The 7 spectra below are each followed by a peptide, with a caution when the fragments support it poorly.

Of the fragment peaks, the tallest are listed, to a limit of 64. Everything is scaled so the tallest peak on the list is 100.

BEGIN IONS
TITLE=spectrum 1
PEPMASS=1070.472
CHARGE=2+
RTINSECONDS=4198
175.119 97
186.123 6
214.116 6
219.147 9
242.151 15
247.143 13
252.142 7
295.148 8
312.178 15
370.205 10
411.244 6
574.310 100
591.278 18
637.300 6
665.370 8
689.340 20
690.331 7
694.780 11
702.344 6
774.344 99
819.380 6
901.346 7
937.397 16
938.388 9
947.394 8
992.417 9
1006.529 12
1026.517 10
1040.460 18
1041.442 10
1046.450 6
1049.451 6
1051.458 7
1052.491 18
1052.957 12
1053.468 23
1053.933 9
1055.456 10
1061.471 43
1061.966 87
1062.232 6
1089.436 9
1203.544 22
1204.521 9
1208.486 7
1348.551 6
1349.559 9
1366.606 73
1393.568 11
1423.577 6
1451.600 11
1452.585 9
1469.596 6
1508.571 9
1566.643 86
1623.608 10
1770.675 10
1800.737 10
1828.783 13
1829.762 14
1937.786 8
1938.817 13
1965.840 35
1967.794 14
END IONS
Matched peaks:
ion	m/z
y4	574.310
b6	774.344
y1	175.119
precursor-NH3^2+	1061.966
b13	1566.643
y11	1366.606
precursor-H2O^2+	1061.471
b16	1965.840
y10	1203.544
y5	689.340
b7	937.397
y2	312.178
b15	1828.783
b2	247.143
b12	1451.600
y15-H2O^2+	938.388
y11-NH3	1349.559
a2	219.147
y2-NH3	295.148
y15^2+	947.394
y3	411.244
Proposed sequence: FVINYDYPNSSEDYVHR with a sodium ion in place of a proton (+21.982 Da) (unlocalised)
Reliability: highly likely
Other candidates: none
From protein: Probable ATP-dependent RNA helicase DDX17 (DDX17, Q92841)

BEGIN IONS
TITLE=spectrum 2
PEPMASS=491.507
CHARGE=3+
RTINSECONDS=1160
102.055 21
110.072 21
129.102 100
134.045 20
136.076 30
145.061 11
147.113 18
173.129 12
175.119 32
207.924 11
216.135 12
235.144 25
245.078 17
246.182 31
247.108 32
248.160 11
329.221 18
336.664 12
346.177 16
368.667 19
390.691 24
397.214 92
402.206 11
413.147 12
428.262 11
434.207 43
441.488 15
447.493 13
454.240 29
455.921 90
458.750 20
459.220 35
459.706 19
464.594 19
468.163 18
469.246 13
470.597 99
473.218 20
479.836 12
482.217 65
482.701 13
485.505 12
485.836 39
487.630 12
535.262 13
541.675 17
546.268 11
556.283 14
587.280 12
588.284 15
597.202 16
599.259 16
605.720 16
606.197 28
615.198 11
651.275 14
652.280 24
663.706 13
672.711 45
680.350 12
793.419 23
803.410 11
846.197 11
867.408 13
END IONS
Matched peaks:
ion	m/z
precursor-NH3^3+	485.836
imm E	102.055
y1	134.045
b11-NH3^2+	468.163
y2-H2O	245.078
b13-NH3^2+	597.202
b13^2+	605.720
b7	556.283
precursor-H2O^3+	485.505
y7	846.197
Proposed sequence: KGQGGAGAGDDEEED with a calcium ion in place of two protons (+37.947 Da) (unlocalised)
Reliability: about even
Other candidates: none

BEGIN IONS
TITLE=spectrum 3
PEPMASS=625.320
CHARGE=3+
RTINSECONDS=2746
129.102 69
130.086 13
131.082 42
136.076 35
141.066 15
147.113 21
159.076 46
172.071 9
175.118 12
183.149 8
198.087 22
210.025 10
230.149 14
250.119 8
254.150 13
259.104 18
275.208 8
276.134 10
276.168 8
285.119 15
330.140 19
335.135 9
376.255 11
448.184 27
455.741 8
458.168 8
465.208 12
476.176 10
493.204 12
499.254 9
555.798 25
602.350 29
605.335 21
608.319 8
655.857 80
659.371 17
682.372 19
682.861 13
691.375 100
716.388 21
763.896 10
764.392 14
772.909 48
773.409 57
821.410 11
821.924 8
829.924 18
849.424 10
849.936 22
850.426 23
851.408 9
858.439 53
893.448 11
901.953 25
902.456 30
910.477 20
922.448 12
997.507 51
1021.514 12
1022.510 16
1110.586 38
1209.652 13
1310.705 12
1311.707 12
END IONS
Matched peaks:
ion	m/z
y12^2+	691.375
y11^2+	655.857
y1-H2O	129.102
y13^2+ isotope	773.409
y15^2+	858.439
y8	997.507
y13^2+	772.909
b2	159.076
a2	131.082
y9	1110.586
imm Y	136.076
y16^2+ isotope	902.456
y5	602.350
y9^2+	555.798
y16^2+	901.953
b3-H2O	198.087
y10^2+	605.335
y1	147.113
y6	716.388
y7	910.477
y12-H2O^2+	682.372
b4	330.140
SGN internal	259.104
y14^2+	829.924
b2-H2O	141.066
y13-NH3^2+	764.392
TK internal	230.149
y10	1209.652
y12-NH3^2+	682.861
y1-NH3	130.086
b5	493.204
a5	465.208
y11 isotope	1311.707
y11	1310.705
y14-NH3^2+	821.410
y3	376.255
y7-NH3	893.448
b5-NH3	476.176
y13-H2O^2+	763.896
GN internal	172.071
GNY internal	335.135
y8^2+	499.254
y2	275.208
y7^2+	455.741
Proposed sequence: ASGNYATVISH(cam)NPETKK
Reliability: about even
Other candidates: ASGNYATVISHNPE(cam)TKK (less likely)

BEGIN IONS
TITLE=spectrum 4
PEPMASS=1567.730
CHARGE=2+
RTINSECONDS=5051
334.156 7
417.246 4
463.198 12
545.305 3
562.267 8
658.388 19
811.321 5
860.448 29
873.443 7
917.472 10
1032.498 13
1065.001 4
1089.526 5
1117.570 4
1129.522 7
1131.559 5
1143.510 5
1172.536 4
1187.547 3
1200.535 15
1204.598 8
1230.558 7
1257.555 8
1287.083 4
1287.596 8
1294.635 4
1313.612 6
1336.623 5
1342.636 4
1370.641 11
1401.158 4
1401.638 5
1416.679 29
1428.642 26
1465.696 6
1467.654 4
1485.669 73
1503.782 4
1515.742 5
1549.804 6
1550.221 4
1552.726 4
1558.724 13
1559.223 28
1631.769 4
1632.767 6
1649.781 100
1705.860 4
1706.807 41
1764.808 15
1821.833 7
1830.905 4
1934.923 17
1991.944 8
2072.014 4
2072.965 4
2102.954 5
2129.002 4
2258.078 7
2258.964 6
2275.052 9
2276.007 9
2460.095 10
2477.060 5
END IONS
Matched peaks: none made
Proposed sequence: unassigned

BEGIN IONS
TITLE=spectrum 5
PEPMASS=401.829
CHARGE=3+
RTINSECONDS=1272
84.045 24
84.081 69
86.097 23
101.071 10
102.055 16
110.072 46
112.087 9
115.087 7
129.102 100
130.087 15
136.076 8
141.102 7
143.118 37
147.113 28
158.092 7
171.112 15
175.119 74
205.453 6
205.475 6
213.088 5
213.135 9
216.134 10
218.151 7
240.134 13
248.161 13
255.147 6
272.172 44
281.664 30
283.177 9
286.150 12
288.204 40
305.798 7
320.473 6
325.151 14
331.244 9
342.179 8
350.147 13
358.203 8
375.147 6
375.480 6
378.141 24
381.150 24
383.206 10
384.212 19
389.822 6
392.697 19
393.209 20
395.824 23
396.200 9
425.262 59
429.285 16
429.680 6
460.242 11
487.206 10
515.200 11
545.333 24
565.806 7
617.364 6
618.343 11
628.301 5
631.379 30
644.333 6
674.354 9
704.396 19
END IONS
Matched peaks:
ion	m/z
y1	175.119
y3	425.262
imm H	110.072
y2	288.204
y4^2+	281.664
imm E-H2O	84.045
imm L/I	86.097
precursor-H2O^3+	395.824
a1	102.055
imm R-NH3	112.087
y3^2+	213.135
y1-NH3	158.092
y6^2+	429.680
y7^3+	320.473
Proposed sequence: EDTEEHHLR, carrying a calcium ion in place of two protons (+37.947 Da) at an undetermined site
Reliability: highly likely
Other candidates: none

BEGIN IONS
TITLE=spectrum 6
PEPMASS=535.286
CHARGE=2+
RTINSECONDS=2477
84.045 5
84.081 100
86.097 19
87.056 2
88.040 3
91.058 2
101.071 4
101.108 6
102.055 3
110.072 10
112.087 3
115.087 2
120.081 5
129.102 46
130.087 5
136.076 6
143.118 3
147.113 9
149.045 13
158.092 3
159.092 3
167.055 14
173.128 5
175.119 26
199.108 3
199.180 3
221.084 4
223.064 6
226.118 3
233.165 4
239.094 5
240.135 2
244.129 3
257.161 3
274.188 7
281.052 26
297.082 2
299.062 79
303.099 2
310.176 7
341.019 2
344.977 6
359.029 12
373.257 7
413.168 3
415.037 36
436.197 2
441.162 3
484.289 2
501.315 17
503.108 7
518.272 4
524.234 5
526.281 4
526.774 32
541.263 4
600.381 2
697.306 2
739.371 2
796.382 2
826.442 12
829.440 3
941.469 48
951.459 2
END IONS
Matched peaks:
ion	m/z
imm K-NH3	84.081
y8	941.469
precursor-NH3^2+	526.774
y1	175.119
y4	501.315
y7	826.442
y2	274.188
y3	373.257
a1	101.108
imm E-H2O	84.045
precursor-H2O^2+	526.281
imm Q	101.071
b2-H2O	226.118
y2-NH3	257.161
DD(-h2o)EV internal	441.162
y1-NH3	158.092
b2	244.129
imm D	88.040
imm E	102.055
imm R-NH3	112.087
y4-NH3	484.289
b7	796.382
y5	600.381
Proposed sequence: KDD(-h2o)EVQVVR
Reliability: more likely than not
Other candidates: KDDE(-h2o)VQVVR (less likely)

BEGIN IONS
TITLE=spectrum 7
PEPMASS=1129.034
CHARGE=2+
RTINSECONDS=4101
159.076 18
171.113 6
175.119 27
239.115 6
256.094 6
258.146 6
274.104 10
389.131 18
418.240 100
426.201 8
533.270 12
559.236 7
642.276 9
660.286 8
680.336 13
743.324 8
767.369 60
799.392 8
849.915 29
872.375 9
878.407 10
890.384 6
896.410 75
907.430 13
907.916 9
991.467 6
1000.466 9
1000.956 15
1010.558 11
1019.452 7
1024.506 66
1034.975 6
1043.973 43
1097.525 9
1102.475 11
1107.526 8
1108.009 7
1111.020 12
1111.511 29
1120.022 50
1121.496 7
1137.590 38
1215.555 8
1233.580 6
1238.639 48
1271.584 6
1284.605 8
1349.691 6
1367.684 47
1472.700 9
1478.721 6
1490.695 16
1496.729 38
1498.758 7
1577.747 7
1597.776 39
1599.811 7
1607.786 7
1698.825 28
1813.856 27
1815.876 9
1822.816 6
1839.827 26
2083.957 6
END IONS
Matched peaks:
ion	m/z
y4	418.240
y8	896.410
y9	1024.506
y7	767.369
precursor-H2O^2+	1120.022
y11	1238.639
y12	1367.684
y18^2+	1043.973
y14	1597.776
y10	1137.590
y13	1496.729
y15^2+	849.915
y15	1698.825
y1	175.119
y16	1813.856
b16	1839.827
SE(cam)D internal	389.131
b13	1490.695
y16^2+	907.430
y6	680.336
y5	533.270
y8-H2O	878.407
SE(cam) internal	274.104
y17^2+	1000.466
b13-H2O	1472.700
b8-H2O	872.375
b6-H2O	642.276
b11-H2O	1215.555
y14^2+	799.392
b6	660.286
b4-H2O	426.201
b7-H2O	743.324
b14	1577.747
b5	559.236
y12-H2O	1349.691
y17-H2O^2+	991.467
y18-H2O^2+	1034.975
SE(cam)-H2O internal	256.094
b3	258.146
b8	890.384
y13-H2O	1478.721
b2	171.113
b16-NH3	1822.816
Proposed sequence: GLSE(cam)DTTEETLKESFDGSVR
Reliability: highly likely
Other candidates: none
From protein: Nucleolin (NCL, P19338)
Stretches of unproven order: G1-L2, G17-V19

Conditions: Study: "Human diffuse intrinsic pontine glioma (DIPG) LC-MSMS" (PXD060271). This sample is of Homo sapiens origin. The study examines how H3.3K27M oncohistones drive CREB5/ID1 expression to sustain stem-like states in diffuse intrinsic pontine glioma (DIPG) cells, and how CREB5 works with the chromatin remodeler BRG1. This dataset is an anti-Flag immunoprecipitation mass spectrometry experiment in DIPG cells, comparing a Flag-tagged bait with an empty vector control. Digestion protease: trypsin. Fragmentation by HCD; spectra measured on Q Exactive HF.